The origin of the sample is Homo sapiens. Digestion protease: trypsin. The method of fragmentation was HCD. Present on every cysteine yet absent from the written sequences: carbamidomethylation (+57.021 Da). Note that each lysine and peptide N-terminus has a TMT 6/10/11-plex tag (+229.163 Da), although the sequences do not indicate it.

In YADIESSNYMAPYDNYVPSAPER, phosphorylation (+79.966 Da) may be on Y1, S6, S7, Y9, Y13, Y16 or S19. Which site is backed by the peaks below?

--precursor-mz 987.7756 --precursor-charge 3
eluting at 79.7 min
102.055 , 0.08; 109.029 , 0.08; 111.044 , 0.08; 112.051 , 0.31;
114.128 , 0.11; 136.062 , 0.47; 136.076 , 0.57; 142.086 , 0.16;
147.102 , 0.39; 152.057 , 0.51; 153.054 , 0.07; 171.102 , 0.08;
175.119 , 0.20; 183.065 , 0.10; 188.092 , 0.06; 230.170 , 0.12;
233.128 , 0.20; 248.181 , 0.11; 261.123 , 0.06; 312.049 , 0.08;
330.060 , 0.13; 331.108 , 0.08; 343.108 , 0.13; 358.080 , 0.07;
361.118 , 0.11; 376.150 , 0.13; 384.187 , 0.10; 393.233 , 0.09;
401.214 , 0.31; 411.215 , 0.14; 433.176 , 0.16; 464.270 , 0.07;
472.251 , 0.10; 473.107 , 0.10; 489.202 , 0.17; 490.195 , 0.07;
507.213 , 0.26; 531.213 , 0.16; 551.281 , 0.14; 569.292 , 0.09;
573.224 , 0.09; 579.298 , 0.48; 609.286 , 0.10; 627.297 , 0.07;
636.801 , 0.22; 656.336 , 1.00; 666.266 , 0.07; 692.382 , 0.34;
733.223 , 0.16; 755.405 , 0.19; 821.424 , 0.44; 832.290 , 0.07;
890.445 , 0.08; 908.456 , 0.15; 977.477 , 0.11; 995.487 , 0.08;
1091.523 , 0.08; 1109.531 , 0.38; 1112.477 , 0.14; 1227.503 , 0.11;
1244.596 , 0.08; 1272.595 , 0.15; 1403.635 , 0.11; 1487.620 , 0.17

Agreement with y(9) at 1112.477 and y(10) at 1227.503 is found for Y16 but not for Y13. Checked against y(6) at 656.336 and y(7) at 755.405: Y16 fits, no fit for S19. y(9) at 1112.477, b(9) at 1272.595 and y(12) at 1487.620 can be explained by Y16 but not by Y9. YADIESSNYMAPYDNY(ph)VPSAPER, with Y16 as the site.

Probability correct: 0.90
Assigned peaks:
mz,ion
656.336,y(6)
136.076,imm. Y
579.298,b(3)
821.424,b(5)
1109.531,b(8)
692.382,b(4)
401.214,y(3)
233.128,PY-CO internal
175.119,y(1)
755.405,y(7)
1487.620,y(12)
733.223,PYDNY(ph) internal
908.456,b(6)
1272.595,b(9)
1112.477,y(9)
376.150,PYD internal
343.108,Y(ph)V internal
230.170,whole tag
1227.503,y(10)
977.477,b(7)-H2O
1403.635,b(10)
384.187,y(3)-NH3
472.251,y(4)
473.107,DNY(ph) internal
393.233,b(1)
890.445,b(6)-H2O
1091.523,b(8)-H2O
995.487,b(7)
102.055,imm. E
1244.596,a(9)
832.290,PYDNY(ph)V internal
358.080,NY(ph) internal
464.270,b(2)
490.195,PYDN internal
261.123,PY internal